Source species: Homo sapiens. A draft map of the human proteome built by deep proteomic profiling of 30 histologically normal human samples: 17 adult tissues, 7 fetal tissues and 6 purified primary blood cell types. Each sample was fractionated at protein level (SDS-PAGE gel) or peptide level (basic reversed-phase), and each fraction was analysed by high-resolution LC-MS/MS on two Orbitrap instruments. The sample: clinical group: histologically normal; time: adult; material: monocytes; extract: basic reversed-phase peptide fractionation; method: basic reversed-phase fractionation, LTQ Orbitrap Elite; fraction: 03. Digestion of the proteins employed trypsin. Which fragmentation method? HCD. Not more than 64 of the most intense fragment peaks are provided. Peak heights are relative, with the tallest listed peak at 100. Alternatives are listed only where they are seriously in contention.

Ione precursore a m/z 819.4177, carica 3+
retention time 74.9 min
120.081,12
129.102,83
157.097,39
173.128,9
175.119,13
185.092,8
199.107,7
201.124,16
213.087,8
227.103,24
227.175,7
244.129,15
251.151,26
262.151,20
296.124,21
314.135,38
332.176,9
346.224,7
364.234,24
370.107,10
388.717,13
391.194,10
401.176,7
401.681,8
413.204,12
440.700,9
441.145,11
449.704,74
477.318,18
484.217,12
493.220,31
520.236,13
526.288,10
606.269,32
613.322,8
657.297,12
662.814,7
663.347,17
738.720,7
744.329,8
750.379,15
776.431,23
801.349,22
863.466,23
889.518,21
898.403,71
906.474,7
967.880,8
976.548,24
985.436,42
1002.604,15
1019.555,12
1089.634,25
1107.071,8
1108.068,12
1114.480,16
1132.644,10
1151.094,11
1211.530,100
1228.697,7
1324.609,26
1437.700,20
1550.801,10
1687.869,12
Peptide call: [Carbamyl]-ISPDTVLHLILPESPGSHEESR
Assignment confidence: 99%
Modifications: carbamylation on the N-terminus
Formula: C106H170N30O37
Calculated monoisotopic mass: 2455.2343 Da
Matched intensity: 77%
Organism: Homo sapiens
Neutral mass: 2455.231 Da
Fragment ions: 129.102: a1; 157.097: b1; 173.128: internal TV-CO; 175.119: y1; 185.092: internal SP; 199.107: internal PE-CO; 201.124: internal TV; 213.087: internal PD; 227.103: internal PE; 227.175: internal LI; 244.129: b2; 251.151: internal LH; 262.151: y2; 296.124: internal PDT-H2O; 314.135: internal PDT; 364.234: internal LHL; 391.194: y3; 401.176: y7^2+; 413.204: internal PDTV; 440.700: y8-H2O^2+; 449.704: y8^2+; 477.318: internal LHLI; 484.217: y9-H2O^2+; 493.220: y9^2+; 520.236: y4; 526.288: internal PDTVL; 606.269: y11^2+; 657.297: y5; 662.814: y12^2+; 663.347: internal PDTVLH; 744.329: y6; 801.349: y7; 898.403: y8; 906.474: b8; 985.436: y9; 1019.555: b9; 1107.071: y20^2+; 1114.480: y10; 1132.644: b10; 1211.530: y11; 1324.609: y12; 1437.700: y13